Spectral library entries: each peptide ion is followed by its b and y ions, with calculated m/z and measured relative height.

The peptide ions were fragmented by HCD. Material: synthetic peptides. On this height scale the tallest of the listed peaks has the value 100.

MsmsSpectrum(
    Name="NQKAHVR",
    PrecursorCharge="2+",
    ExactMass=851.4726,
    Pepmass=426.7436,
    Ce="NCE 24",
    msms=[(175.1190,31.01,"y1"),(241.6453,1.00,"y4^2+"),(243.1088,41.99,"b2"),(274.1874,7.00,"y2"),(305.6928,13.00,"y5^2+"),(369.7221,18.99,"y6^2+"),(371.2037,3.00,"b3"),(411.2463,32.01,"y3"),(442.2408,8.00,"b4"),(482.2834,79.98,"y4"),(579.2997,3.00,"b5"),(610.3784,100.00,"y5"),(678.3682,6.00,"b6"),(738.4370,2.00,"y6")]
)

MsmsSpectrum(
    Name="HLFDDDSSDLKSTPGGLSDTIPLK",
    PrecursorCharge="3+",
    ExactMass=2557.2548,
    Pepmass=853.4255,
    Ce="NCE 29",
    msms=[(147.1128,18.01,"y1"),(251.1503,79.98,"b2"),(260.1969,7.00,"y2"),(357.2496,100.00,"y3"),(372.1534,2.00,"b6^2+"),(398.2187,8.00,"b3"),(415.6694,2.00,"b7^2+"),(470.3337,4.00,"y4"),(513.2456,7.00,"b4"),(549.3137,21.00,"y11^2+"),(571.3813,12.00,"y5"),(599.8375,4.00,"y12^2+"),(628.2725,15.00,"b5"),(680.8044,8.00,"b12^2+"),(686.4083,2.00,"y6"),(707.4010,8.00,"y14^2+"),(731.3282,11.00,"b13^2+"),(743.2995,14.00,"b6"),(763.9431,9.00,"y15^2+"),(773.4404,6.00,"y7"),(779.8546,2.00,"b14^2+"),(830.3315,7.00,"b7"),(836.8761,2.00,"b16^2+"),(864.9725,2.00,"y17^2+"),(886.5244,3.00,"y8"),(893.4182,5.00,"b17^2+"),(908.4885,4.00,"y18^2+"),(917.3635,4.00,"b8"),(936.9341,2.00,"b18^2+"),(943.5459,6.00,"y9"),(966.0020,3.00,"y19^2+"),(994.4476,7.00,"b19^2+"),(1000.5673,9.00,"y10"),(1023.5155,5.00,"y20^2+"),(1032.3905,42.99,"b9"),(1044.9714,5.00,"b20^2+"),(1081.0289,4.00,"y21^2+"),(1097.6201,75.00,"y11"),(1101.5134,7.00,"b21^2+"),(1145.4746,40.99,"b10"),(1150.0399,3.00,"b22^2+"),(1154.5632,29.00,"y22^2+"),(1198.6677,10.00,"y12"),(1211.1052,5.00,"y23^2+"),(1273.5696,5.00,"b11"),(1285.6998,28.00,"y13"),(1413.7948,4.00,"y14"),(1461.6492,4.00,"b13")]
)

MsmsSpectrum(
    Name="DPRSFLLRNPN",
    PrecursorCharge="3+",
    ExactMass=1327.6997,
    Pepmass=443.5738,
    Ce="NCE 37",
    msms=[(133.0608,7.84,"y1"),(213.0870,21.57,"b2"),(228.6137,3.92,"b4^2+"),(230.1135,50.98,"y2"),(344.1565,5.88,"y3"),(369.1881,5.88,"b3"),(456.2201,15.69,"b4"),(493.2825,100.00,"b8^2+"),(500.2576,50.98,"y4"),(550.3040,9.80,"b9^2+"),(598.8304,9.80,"b10^2+"),(603.2885,23.54,"b5"),(613.3416,82.37,"y5"),(716.3726,5.88,"b6"),(726.4257,11.77,"y6")]
)

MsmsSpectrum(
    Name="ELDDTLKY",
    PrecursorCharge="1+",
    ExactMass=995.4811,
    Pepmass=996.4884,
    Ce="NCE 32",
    msms=[(182.0812,2.50,"y1"),(243.1339,31.25,"b2"),(310.1761,100.00,"y2"),(358.1609,11.25,"b3"),(423.2602,18.75,"y3"),(473.1878,23.75,"b4"),(524.3079,17.50,"y4"),(574.2355,75.00,"b5"),(639.3348,10.00,"y5"),(687.3196,10.00,"b6"),(754.3618,7.50,"y6"),(815.4146,3.75,"b7"),(867.4458,3.75,"y7")]
)

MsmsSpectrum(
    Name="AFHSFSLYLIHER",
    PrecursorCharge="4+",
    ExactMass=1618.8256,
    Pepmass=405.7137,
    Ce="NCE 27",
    msms=[(175.1190,12.00,"y1"),(219.1128,1.00,"b2"),(221.1139,21.00,"y3^2+"),(277.4888,4.00,"y6^3+"),(277.6559,25.00,"y4^2+"),(304.1616,17.00,"y2"),(315.1835,1.00,"y7^3+"),(334.1979,32.01,"y5^2+"),(339.1557,2.00,"b6^2+"),(356.1717,14.00,"b3"),(415.7296,89.01,"y6^2+"),(441.2205,79.00,"y3"),(443.2037,11.00,"b4"),(467.9140,14.00,"y11^3+"),(472.2716,22.00,"y7^2+"),(515.7877,15.00,"y8^2+"),(516.9368,18.01,"y12^3+"),(554.3045,100.00,"y4"),(589.3218,1.00,"y9^2+"),(590.2722,8.00,"b5"),(632.8379,10.00,"y10^2+"),(667.3886,58.01,"y5"),(677.3042,23.00,"b6"),(790.3882,3.00,"b7"),(830.4519,30.00,"y6"),(943.5359,1.00,"y7"),(953.4516,2.00,"b8"),(1030.5680,2.00,"y8")]
)

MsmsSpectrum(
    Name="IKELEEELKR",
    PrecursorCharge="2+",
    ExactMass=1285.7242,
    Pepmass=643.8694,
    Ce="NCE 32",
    msms=[(175.1190,18.99,"y1"),(242.1863,18.99,"b2"),(303.2139,2.00,"y2"),(371.2289,17.00,"b3"),(416.2980,4.00,"y3"),(458.7585,2.00,"y7^2+"),(523.2798,6.00,"y8^2+"),(545.3406,7.00,"y4"),(587.3273,62.01,"y9^2+"),(613.3555,2.00,"b5"),(674.3832,16.00,"y5"),(803.4258,30.00,"y6"),(871.4407,2.00,"b7"),(916.5098,43.99,"y7"),(984.5248,1.00,"b8"),(1045.5524,100.00,"y8"),(1173.6473,4.00,"y9")]
)

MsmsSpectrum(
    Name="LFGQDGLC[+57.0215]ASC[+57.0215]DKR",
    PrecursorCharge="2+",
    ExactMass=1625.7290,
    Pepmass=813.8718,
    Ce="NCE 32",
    msms=[(175.1190,43.99,"y1"),(261.1598,35.01,"b2"),(303.2139,100.00,"y2"),(318.1812,12.00,"b3"),(418.2408,9.00,"y3"),(446.2398,4.00,"b4"),(448.6893,3.00,"y7^2+"),(533.7421,18.01,"y9^2+"),(561.2667,11.00,"b5"),(578.2715,15.00,"y4"),(591.2555,12.00,"y10^2+"),(655.2848,11.00,"y11^2+"),(665.3035,34.01,"y5"),(683.7955,64.99,"y12^2+"),(736.3406,46.00,"y6"),(757.3298,40.99,"y13^2+"),(896.3713,93.02,"y7"),(1009.4554,18.99,"y8"),(1066.4768,83.98,"y9"),(1181.5038,62.01,"y10"),(1309.5624,4.00,"y11"),(1366.5839,40.99,"y12")]
)